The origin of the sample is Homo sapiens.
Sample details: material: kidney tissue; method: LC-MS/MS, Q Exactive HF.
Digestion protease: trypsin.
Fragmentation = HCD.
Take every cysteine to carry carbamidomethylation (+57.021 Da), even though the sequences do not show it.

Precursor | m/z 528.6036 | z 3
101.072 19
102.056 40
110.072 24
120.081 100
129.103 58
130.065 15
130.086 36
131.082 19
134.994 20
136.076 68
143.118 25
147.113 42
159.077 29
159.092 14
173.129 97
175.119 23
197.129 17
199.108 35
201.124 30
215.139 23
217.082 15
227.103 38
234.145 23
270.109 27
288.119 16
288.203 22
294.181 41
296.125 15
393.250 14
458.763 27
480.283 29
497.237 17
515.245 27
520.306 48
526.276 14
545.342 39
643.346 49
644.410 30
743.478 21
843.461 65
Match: ASELNPESIYSVFK (99%)
Modifications: none; Elemental formula: C72H110N16O24; Calculated mass: 1582.7879 Da; Precursor error: +0.7 ppm; Matched intensity: 70%; Bond coverage: 9 of 13; From protein: Superkiller complex protein 3 (SKIC3, Q6PGP7); Position in protein: 624-637; Stretches of unproven order: A1-S2, L4-N5, P6-E7, S8-I9
Fragment assignments:
101.072 19 ?
102.056 40 imm(E)
110.072 24 ?
120.081 100 imm(F)
129.103 58 y1-H2O+
130.065 15 ?
130.086 36 y1-NH3+
131.082 19 a2+
134.994 20 ?
136.076 68 imm(Y)
143.118 25 ?
147.113 42 y1+
159.077 29 b2+
159.092 14 ?
173.129 97 internal-SI-CO
175.119 23 ?
197.129 17 y3++
199.108 35 internal-PE-CO
201.124 30 internal-SI
215.139 23 ?
217.082 15 internal-SE
227.103 38 internal-PE
234.145 23 ?
270.109 27 b3-H2O+
288.119 16 b3+
288.203 22 ?
294.181 41 y2+
296.125 15 ?
393.250 14 y3+
458.763 27 ?
480.283 29 y4+
497.237 17 b5-H2O+
515.245 27 b5+
520.306 48 ?
526.276 14 y9-H2O++
545.342 39 ?
643.346 49 y5+
644.410 30 ?
743.478 21 ?
843.461 65 y7+